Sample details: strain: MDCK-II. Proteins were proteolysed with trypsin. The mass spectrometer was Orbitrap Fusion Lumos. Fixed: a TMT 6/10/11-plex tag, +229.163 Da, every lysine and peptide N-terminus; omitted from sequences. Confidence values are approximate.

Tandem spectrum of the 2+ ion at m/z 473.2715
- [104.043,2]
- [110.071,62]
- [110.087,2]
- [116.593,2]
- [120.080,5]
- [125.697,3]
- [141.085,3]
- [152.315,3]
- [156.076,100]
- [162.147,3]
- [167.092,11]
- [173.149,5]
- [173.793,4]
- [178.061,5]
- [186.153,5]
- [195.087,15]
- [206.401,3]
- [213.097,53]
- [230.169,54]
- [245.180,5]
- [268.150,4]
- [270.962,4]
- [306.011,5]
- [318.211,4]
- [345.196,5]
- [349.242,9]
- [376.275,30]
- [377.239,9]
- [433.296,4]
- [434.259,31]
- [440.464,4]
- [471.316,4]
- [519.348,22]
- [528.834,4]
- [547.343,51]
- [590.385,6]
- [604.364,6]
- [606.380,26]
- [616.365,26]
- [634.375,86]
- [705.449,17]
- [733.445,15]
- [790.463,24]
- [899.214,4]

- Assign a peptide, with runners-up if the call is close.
  FGLSVGH (secure, 98%)

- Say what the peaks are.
  156.076 [y1], 634.375 [b4], 110.071 [immonium H], 230.169 [tag ion], 213.097 [y2], 547.343 [b3], 434.259 [b2], 616.365 [b4-18], 606.380 [a4], 790.463 [b6], 519.348 [a3], 705.449 [a5], 195.087 [y2-18], 733.445 [b5], 377.239 [b1], 349.242 [a1], 120.080 [immonium F]

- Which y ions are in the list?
  y1 and y2.

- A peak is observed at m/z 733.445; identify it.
  The signal at m/z 733.445 corresponds to b5, namely the first 5 residues (FGLSV), charge 1+.

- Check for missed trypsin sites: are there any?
  No.